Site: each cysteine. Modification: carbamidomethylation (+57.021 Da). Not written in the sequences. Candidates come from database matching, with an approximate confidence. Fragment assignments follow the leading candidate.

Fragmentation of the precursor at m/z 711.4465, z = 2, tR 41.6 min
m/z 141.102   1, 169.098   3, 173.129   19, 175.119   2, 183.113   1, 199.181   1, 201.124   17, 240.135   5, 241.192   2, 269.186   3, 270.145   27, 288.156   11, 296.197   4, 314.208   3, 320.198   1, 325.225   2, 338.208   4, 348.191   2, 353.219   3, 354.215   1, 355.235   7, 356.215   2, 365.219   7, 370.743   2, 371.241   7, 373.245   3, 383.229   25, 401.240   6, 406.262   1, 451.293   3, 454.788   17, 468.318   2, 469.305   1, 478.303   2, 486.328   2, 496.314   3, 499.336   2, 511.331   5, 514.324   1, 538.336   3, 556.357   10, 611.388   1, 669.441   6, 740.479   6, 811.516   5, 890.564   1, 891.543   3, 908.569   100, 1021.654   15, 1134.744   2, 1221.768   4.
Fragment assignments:
141.10: int PA-CO
169.10: int PA
173.13: a2
175.12: y1
183.11: b2-H2O
201.12: b2
240.14: int PAA
270.15: b3-H2O
288.16: b3
296.20: int LSI-H2O
314.21: int LSI
325.23: int KPV
353.22: int LPAA
354.22: y3-NH3
370.74: y7²⁺
371.24: y3
373.25: a4
383.23: b4-H2O
401.24: b4
406.26: y8²⁺
454.79: y9²⁺
486.33: a5
496.31: b5-H2O
499.34: y4
511.33: y10²⁺
514.32: b5
538.34: int PAALGK
556.36: y5
669.44: y6
740.48: y7
811.52: y8
891.54: y9-NH3
908.57: y9
1021.65: y10
1134.74: y11
1221.77: y12
Match: SLSILPAALGKPVR
Probability: 99%
Precursor mass error: +1.3 ppm
Protein's organism: Homo sapiens
Order taken from the database: S1-L2, P12-V13

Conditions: Organism of origin: Homo sapiens. MS2 fragmentation method: HCD.